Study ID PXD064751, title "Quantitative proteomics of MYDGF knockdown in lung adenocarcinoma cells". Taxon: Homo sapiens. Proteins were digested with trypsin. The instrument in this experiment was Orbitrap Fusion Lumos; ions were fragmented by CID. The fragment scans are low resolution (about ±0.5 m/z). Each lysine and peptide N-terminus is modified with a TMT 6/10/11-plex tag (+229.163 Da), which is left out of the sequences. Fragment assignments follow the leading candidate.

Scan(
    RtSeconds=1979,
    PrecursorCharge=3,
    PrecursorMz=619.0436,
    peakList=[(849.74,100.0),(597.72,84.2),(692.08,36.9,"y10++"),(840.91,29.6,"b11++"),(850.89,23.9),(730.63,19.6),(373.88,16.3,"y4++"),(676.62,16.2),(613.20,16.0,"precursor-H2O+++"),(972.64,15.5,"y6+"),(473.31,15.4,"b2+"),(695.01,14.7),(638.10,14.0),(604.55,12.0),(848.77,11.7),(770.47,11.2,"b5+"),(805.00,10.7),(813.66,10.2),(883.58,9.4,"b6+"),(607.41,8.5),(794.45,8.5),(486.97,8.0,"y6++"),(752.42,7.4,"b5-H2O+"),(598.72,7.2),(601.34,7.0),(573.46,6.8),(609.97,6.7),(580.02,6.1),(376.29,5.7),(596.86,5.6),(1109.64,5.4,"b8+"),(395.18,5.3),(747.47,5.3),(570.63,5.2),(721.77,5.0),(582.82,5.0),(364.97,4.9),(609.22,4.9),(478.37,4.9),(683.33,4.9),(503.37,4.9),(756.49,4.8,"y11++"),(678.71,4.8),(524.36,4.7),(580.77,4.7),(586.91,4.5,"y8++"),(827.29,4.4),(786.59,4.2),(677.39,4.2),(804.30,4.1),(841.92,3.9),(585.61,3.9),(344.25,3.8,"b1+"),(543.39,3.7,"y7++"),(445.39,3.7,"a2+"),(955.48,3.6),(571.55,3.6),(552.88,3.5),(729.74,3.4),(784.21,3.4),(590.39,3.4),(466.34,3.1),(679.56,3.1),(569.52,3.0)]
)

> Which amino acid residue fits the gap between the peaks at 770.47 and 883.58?
The residue matching the gap of 113.11 is leucine or isoleucine (L/I), residue mass 113.08.

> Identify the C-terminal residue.
Arginine [R].

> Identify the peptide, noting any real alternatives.
NEPLSLPELTKR (99%)

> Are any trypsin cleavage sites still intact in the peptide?
The enzyme failed to cut after K11, giving a count of 1.